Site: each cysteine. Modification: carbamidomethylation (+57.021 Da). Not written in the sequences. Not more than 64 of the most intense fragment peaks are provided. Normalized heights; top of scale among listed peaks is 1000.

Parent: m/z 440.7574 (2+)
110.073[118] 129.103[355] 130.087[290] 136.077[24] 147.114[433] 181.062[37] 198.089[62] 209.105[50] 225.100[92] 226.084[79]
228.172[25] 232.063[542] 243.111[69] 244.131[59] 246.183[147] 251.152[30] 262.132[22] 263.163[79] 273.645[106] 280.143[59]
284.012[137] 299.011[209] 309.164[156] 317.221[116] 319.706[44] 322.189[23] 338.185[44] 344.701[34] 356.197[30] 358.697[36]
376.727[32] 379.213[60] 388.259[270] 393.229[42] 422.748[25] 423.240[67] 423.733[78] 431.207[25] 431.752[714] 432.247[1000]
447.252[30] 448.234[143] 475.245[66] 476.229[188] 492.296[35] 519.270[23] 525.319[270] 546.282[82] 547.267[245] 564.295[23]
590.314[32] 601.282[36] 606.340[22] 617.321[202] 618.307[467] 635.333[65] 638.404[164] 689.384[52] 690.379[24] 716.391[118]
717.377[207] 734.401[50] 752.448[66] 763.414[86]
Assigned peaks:
y1: 147.114
y2: 246.183
y3: 317.221
y4: 388.259
y5: 525.319
y5++: 263.163
y6: 638.404
y6++: 319.706
y7: 752.448
y7++: 376.727
b2: 243.111
b3: 356.197
b5: 564.295
b6: 635.333
b7: 734.401
y1-H2O: 129.103
y1-NH3: 130.087
y2-H2O: 228.172
b2-H2O: 225.100
b2-NH3: 226.084
b3-H2O: 338.185
b4-H2O: 475.245
b4-NH3: 476.229
b5-H2O: 546.282
b5-NH3: 547.267
b5-H2O++: 273.645
b6-H2O: 617.321
b6-NH3: 618.307
b6-H2O++: 309.164
b7-H2O: 716.391
b7-NH3: 717.377
b7-H2O++: 358.697
prec-H2O++: 431.752
prec-NH3++: 432.247
int HA: 209.105
int LH: 251.152
int HAA: 280.143
int LHA: 322.189
int HAAV: 379.213
int LHAA: 393.229
imm(H): 110.073
Sequence: QNLHAAVK, very high, 99%
Modifications: none; Calculated mass: 879.4926 Da; Matched intensity: 79%; Protein match: Zinc finger B-box domain-containing protein 1 (ZBBX, A8MT70); Residues: 280-287; Species: Homo sapiens

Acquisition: Origin (species): Homo sapiens. Protein digestion was performed with trypsin. Ions fragmented via HCD.